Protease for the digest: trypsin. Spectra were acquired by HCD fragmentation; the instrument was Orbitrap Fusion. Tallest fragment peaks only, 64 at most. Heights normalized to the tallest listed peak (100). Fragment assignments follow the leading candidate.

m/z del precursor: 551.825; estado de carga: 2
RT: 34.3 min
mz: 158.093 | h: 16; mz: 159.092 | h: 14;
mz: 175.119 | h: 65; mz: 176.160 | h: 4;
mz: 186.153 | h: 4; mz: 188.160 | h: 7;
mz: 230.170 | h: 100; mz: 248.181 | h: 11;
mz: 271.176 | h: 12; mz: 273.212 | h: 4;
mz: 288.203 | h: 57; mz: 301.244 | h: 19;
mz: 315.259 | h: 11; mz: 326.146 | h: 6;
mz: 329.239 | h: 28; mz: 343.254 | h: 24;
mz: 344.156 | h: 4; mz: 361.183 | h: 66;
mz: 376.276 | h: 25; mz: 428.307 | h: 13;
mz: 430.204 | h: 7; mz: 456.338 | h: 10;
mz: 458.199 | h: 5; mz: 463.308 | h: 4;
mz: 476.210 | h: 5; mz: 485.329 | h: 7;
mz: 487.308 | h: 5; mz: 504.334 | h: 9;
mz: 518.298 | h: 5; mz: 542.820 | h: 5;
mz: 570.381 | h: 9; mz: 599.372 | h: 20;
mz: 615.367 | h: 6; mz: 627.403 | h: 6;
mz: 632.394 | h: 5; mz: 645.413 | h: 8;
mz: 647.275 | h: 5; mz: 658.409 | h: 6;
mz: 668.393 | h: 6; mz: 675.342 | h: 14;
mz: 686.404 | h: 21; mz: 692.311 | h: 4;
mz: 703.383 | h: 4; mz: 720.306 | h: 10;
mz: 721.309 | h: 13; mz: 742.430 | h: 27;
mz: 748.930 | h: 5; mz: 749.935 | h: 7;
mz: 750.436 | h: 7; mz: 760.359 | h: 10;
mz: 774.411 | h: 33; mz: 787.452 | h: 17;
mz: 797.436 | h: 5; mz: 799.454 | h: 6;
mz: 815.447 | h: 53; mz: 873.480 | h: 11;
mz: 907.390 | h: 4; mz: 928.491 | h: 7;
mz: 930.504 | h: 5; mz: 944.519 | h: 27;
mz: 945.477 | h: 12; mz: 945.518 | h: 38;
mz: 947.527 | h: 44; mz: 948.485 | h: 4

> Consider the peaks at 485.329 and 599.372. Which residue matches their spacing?
Observed difference: 114.043. Matching residue: asparagine (N). Residue mass: 114.043.

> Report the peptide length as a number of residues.
It has 8 residues.

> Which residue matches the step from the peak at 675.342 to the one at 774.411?
It works out to 99.069, which fits valine (V) (residue mass 99.068).

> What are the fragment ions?
y1 +R 175.12
y2 +L 288.20
y6 675.34
y7 +V 774.41
b1 +(tmt)-V 329.24
b2 +V 428.31
b3 +G 485.33
b4 +N 599.37
b5 +S 686.40
b6 +E 815.45
y1-NH3 158.09
y2-NH3 271.18
b5-H2O 668.39
b6-H2O 797.44
a1 301.24
a5 658.41
a6 787.45
precursor-H2O^2 542.82
tag ion 230.17

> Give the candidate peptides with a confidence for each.
1. (tmt)-VVGNSELR (almost certain, 99%)